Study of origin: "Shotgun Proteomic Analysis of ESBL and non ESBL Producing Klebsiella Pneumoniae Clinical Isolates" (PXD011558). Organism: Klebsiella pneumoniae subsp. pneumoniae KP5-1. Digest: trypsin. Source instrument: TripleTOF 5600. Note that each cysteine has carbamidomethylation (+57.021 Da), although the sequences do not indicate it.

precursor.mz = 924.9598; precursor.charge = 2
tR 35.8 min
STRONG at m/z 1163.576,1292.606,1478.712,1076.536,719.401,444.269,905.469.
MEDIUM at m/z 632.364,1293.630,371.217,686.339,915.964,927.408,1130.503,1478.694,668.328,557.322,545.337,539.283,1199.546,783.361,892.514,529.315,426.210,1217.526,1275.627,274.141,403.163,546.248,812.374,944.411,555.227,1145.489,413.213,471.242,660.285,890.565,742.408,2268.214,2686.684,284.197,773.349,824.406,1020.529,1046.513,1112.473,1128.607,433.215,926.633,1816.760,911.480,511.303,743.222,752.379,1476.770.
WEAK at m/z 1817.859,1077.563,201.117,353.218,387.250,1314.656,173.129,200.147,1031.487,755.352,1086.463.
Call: LGLSWESGNWSSTGLVR [0.99]
Modifications: none
Formula: C82H125N23O26
Calculated monoisotopic mass: 1847.9166 Da
Mass error: -6.3 ppm
Explained intensity: 65%
Observed mass: 1847.905 Da
Peak labels:
  545.34 y5+
  632.36 y6+
  719.40 y7+
  905.47 y8+
  1076.54 y10+
  1163.58 y11+
  1292.61 y12+
  1478.69 y13+
  783.36 y14++
  284.20 b3+
  371.22 b4+
  557.32 b5+
  686.34 b6+
  773.35 b7+
  944.41 b9+
  1130.50 b10+
  1217.53 b11+
  1275.63 y12-NH3+
  353.22 b4-H2O+
  539.28 b5-H2O+
  668.33 b6-H2O+
  755.35 b7-H2O+
  812.37 b8-H2O+
  927.41 b9-NH3+
  1112.47 b10-H2O+
  1199.55 b11-H2O+
  915.96 precursor-H2O++
  173.13 internal LS-CO
  201.12 internal LS
  1293.63 y12+ isotope